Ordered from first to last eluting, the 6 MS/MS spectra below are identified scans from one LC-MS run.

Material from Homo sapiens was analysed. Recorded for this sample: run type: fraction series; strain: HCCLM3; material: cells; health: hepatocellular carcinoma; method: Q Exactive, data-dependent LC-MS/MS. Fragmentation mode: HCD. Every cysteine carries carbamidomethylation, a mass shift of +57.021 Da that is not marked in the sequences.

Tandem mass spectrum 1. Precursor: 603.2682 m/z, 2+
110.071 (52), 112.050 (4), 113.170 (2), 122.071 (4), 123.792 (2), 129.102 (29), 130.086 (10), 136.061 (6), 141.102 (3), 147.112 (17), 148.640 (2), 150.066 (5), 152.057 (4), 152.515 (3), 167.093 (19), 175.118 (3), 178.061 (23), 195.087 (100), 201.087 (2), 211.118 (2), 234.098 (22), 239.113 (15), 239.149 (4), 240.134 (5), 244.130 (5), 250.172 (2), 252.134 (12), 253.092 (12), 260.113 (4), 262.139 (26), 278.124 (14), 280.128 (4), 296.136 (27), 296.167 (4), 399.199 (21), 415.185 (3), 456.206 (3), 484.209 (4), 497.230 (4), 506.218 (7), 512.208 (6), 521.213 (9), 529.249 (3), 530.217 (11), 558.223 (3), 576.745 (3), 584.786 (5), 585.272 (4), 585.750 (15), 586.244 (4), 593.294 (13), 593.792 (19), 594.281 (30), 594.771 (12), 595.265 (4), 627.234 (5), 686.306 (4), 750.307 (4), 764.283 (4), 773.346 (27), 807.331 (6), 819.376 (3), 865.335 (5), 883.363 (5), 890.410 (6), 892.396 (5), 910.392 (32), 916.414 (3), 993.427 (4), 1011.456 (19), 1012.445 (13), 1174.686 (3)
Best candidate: GHTHSSAEHDK
How sure: firm
Monoisotopic mass: 1204.5221 Da
Mass error: -0.2 ppm
Peak identities: 110.07 immonium H, 129.10 y1-H2O, 130.09 y1-NH3, 147.11 y1, 167.09 a2, 195.09 b2, 201.09 internal-AE, 211.12 internal-HT-CO, 239.11 internal-HT, 244.13 y2-H2O, 253.09 internal-HD, 262.14 y2, 278.12 b3-H2O, 296.14 b3, 399.20 y3, 415.19 b4-H2O, 497.23 y9-H2O 2+, 506.22 y9 2+, 521.21 b10-H2O 2+, 530.22 b10 2+, 686.31 y6, 773.35 y7, 807.33 b8, 892.40 y8-H2O, 910.39 y8, 993.43 y9-H2O, 1011.46 y9

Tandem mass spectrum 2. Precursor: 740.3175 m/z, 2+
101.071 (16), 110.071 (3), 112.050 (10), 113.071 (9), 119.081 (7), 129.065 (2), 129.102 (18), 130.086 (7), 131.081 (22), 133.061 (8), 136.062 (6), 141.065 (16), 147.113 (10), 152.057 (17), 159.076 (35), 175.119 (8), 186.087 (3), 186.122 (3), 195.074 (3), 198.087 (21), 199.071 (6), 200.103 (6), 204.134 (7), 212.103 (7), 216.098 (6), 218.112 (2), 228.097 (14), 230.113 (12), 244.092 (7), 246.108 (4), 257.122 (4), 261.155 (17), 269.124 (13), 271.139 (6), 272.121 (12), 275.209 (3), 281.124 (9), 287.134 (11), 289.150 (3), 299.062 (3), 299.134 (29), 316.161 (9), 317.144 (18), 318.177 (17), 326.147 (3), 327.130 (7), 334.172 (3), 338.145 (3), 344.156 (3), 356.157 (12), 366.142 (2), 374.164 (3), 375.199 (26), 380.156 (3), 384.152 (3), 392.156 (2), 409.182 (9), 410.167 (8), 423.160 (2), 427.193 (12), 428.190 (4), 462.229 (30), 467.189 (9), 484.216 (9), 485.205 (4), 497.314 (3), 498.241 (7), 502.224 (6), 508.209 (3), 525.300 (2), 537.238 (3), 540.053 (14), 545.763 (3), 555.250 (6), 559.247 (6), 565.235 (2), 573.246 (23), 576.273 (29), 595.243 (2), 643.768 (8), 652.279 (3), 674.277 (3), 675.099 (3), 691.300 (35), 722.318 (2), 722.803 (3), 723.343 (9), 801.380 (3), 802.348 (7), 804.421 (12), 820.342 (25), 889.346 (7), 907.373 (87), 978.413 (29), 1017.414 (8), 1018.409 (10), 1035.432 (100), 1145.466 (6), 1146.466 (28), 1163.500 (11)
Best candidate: ASGTQGASEDNSGGGGK
How sure: firm
Monoisotopic mass: 1478.6233 Da
Mass error: -2.0 ppm
Peak identities: 101.07 immonium Q, 129.07 internal-GA, 129.10 y1-H2O, 130.09 y1-NH3, 131.08 a2, 141.07 b2-H2O, 147.11 y1, 159.08 b2, 186.09 internal-QG, 186.12 y2-H2O, 198.09 b3-H2O, 204.13 y2, 212.10 internal-TQ-H2O, 216.10 b3, 228.10 internal-SGT-H2O, 230.11 internal-TQ, 246.11 internal-SGT, 257.12 internal-QGA, 261.16 y3, 269.12 internal-GTQ-H2O, 287.13 internal-GTQ, 289.15 a4, 299.13 b4-H2O, 317.14 b4, 318.18 y4, 344.16 internal-GTQG, 374.16 internal-SGTQ, 375.20 y5, 427.19 b5-H2O, 462.23 y6, 484.22 b6-H2O, 502.22 b6, 555.25 b7-H2O, 559.25 y7-NH3, 573.25 y13-H2O 2+, 576.27 y7, 652.28 y15-H2O 2+, 674.28 y8-NH3, 691.30 y8, 820.34 y9, 907.37 y10, 978.41 y11, 1017.41 y12-H2O, 1018.41 b11, 1035.43 y12, 1146.47 y13-NH3, 1163.50 y13

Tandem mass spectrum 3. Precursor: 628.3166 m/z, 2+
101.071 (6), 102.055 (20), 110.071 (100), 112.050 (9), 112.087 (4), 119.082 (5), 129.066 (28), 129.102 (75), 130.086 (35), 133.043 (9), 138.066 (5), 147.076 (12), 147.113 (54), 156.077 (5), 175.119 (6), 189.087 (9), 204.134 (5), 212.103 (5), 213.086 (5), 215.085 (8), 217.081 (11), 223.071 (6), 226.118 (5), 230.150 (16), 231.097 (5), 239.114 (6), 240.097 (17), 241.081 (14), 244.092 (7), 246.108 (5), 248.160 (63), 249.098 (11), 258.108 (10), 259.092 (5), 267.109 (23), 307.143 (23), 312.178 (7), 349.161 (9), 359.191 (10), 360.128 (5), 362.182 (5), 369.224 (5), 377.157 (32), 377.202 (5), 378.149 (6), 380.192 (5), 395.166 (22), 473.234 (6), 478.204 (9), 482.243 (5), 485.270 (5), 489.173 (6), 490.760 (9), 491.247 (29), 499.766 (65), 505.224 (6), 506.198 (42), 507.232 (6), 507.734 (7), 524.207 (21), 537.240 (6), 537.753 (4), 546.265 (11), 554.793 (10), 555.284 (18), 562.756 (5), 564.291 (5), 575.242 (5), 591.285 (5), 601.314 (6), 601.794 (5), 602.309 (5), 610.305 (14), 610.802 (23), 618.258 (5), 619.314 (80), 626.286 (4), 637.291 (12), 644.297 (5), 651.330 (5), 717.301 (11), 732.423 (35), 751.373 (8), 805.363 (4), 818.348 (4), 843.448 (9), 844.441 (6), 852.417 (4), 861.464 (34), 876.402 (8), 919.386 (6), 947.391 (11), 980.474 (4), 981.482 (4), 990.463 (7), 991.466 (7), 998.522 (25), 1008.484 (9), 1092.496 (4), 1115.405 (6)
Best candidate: EQHEIKNETK
How sure: firm
Monoisotopic mass: 1254.6204 Da
Mass error: -1.4 ppm
Peak identities: 101.07 immonium Q, 102.06 a1, 110.07 immonium H, 129.10 y1-H2O, 130.09 y1-NH3, 147.11 y1, 213.09 internal-ET-H2O, 230.15 y2-H2O, 231.10 internal-ET, 239.11 internal-HE-CO, 240.10 b2-H2O, 241.08 b2-NH3, 244.09 internal-NE, 248.16 y2, 249.10 internal-HE-H2O, 258.11 b2, 267.11 internal-HE, 359.19 y3-H2O, 362.18 internal-HEI-H2O, 377.16 b3-H2O, 377.20 y3, 380.19 internal-HEI, 395.17 b3, 473.23 y4-H2O, 485.27 internal-EIKN, 490.76 y8-H2O 2+, 491.25 y4, 499.77 y8 2+, 506.20 b4-H2O, 524.21 b4, 546.27 b9-H2O 2+, 554.79 y9-H2O 2+, 555.28 y9-NH3 2+, 602.31 y5-NH3, 619.31 prec-H2O 2+, 637.29 b5, 732.42 y6, 843.45 y7-H2O, 844.44 y7-NH3, 861.46 y7, 980.47 a8, 981.48 a8 isotope, 990.46 b8-H2O, 991.47 b8-H2O isotope, 998.52 y8, 1008.48 b8, 1092.50 b9-NH3

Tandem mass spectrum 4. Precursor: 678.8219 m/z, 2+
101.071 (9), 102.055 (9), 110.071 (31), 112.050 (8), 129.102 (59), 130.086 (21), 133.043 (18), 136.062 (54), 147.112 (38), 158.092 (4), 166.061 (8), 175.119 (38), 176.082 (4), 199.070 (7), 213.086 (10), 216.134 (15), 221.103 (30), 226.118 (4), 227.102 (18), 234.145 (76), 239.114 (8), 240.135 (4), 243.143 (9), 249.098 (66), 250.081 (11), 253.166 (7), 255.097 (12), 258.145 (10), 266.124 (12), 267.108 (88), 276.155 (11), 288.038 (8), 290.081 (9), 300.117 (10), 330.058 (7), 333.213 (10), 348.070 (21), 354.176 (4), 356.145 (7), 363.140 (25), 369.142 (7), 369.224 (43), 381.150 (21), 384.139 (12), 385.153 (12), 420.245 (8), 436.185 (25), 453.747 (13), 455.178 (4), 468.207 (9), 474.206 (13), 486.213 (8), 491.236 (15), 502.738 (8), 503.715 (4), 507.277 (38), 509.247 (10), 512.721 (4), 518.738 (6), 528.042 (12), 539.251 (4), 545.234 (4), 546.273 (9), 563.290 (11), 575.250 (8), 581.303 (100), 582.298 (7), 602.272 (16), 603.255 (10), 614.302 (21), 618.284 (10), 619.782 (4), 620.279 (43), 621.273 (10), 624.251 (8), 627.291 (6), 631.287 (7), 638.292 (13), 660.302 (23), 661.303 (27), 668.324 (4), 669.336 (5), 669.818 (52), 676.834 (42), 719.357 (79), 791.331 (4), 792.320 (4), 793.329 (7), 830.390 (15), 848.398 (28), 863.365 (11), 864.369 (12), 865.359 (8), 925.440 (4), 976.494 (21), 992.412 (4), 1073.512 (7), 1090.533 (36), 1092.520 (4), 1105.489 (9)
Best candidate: EHNKEPDSSVSK
How sure: firm
Monoisotopic mass: 1355.6317 Da
Mass error: -1.8 ppm
Peak identities: 102.06 a1, 110.07 immonium H, 129.10 y1-H2O, 130.09 y1-NH3, 147.11 y1, 213.09 internal-PD, 216.13 y2-H2O, 227.10 internal-EP, 234.15 y2, 239.11 a2, 240.14 internal-KE-H2O, 243.14 internal-NK, 249.10 b2-H2O, 258.15 internal-KE, 267.11 b2, 300.12 internal-PDS, 333.21 y3, 363.14 b3-H2O, 381.15 b3, 420.25 y4, 491.24 b4-H2O, 503.72 b9-H2O 2+, 507.28 y5, 509.25 b4, 512.72 b9 2+, 614.30 y11 2+, 620.28 b5-H2O, 638.29 b5, 669.82 prec-H2O 2+, 719.36 y7, 830.39 y8-H2O, 848.40 y8, 976.49 y9, 1073.51 y10-NH3, 1090.53 y10, 1105.49 b10-H2O

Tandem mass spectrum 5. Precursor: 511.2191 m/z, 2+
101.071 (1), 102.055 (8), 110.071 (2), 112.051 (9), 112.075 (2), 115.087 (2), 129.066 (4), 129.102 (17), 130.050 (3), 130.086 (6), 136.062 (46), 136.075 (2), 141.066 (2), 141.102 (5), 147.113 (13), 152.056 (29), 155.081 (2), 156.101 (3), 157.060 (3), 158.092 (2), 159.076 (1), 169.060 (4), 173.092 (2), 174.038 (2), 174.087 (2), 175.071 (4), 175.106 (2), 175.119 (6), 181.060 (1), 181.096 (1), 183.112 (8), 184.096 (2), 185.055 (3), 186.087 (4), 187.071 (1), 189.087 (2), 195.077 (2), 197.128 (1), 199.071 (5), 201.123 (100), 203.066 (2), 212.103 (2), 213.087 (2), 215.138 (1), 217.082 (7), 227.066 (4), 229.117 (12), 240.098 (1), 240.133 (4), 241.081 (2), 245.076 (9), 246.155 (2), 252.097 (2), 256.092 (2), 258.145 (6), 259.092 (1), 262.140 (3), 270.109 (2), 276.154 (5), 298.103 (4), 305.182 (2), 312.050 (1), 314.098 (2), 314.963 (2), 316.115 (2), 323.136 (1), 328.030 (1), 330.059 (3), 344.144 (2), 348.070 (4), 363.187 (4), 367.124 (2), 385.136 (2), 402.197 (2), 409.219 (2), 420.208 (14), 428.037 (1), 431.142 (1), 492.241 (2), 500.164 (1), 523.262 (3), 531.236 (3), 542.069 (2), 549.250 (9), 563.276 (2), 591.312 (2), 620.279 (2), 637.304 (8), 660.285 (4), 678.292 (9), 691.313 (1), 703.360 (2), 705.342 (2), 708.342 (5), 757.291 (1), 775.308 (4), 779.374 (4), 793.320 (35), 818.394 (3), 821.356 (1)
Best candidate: DLDEEGSEK
How sure: firm
Monoisotopic mass: 1020.4247 Da
Mass error: -1.1 ppm
Peak identities: 102.06 immonium E, 129.10 y1-H2O, 130.09 y1-NH3, 147.11 y1, 159.08 internal-EG-CO, 169.06 internal-EG-H2O, 187.07 internal-EG, 189.09 internal-SE-CO, 199.07 internal-SE-H2O, 201.12 a2, 217.08 internal-SE, 227.07 internal-DE-H2O, 229.12 b2, 241.08 internal-EE-H2O, 245.08 internal-DE, 258.15 y2-H2O, 259.09 internal-EE, 276.15 y2, 298.10 internal-EEG-H2O, 316.12 internal-EEG, 344.14 b3, 363.19 y3, 402.20 y4-H2O, 420.21 y4, 431.14 internal-DEEG, 531.24 y5-H2O, 549.25 y5, 660.29 y6-H2O, 678.29 y6, 775.31 y7-H2O, 793.32 y7

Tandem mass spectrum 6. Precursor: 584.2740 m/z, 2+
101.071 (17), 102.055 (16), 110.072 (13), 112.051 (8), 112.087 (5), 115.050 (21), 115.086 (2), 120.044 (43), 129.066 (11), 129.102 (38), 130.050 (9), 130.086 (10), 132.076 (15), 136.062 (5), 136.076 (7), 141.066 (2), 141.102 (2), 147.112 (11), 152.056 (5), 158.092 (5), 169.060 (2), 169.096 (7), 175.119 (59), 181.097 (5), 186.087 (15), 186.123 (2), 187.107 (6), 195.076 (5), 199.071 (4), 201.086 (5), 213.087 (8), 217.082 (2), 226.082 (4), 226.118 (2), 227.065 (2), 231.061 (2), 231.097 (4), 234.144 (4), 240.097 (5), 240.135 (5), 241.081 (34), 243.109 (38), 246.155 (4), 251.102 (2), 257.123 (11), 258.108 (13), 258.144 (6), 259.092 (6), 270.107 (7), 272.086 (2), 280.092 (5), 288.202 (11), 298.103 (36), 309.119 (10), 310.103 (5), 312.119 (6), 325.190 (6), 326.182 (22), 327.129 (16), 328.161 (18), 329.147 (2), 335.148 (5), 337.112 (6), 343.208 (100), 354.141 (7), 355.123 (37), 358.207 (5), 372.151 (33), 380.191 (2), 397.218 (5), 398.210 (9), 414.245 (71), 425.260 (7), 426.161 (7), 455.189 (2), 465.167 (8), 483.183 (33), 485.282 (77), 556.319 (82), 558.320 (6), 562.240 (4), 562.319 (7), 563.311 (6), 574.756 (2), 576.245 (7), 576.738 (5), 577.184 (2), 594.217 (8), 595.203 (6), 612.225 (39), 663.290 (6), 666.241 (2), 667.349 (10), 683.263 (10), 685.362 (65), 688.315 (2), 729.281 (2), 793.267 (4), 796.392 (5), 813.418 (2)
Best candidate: [Gln->pyro-Glu]-QEGGQEAAAPAR
How sure: firm
Monoisotopic mass: 1166.5316 Da
Mass error: +1.6 ppm
Peak identities: 101.07 immonium Q, 102.06 immonium E, 112.09 immonium R-NH3, 115.05 internal-GG, 141.10 internal-AP-CO, 158.09 y1-NH3, 169.10 internal-AP, 175.12 y1, 186.09 internal-GQ, 201.09 internal-EA, 213.09 a2, 240.10 internal-QE-H2O, 240.14 internal-AAP, 241.08 b2, 243.11 internal-GGQ, 246.16 y2, 258.11 internal-QE, 270.11 a3, 280.09 b3-H2O, 298.10 b3, 326.18 y3-NH3, 327.13 a4, 329.15 internal-QEA, 337.11 b4-H2O, 343.21 y3, 355.12 b4, 372.15 internal-EGGQ, 397.22 y4-NH3, 398.21 y8-H2O 2+, 414.25 y4, 455.19 a5, 465.17 b5-H2O, 483.18 b5, 485.28 y5, 556.32 y6, 594.22 b6-H2O, 595.20 b6-NH3, 612.23 b6, 666.24 b7-NH3, 667.35 y7-H2O, 683.26 b7, 685.36 y7, 796.39 y8-NH3, 813.42 y8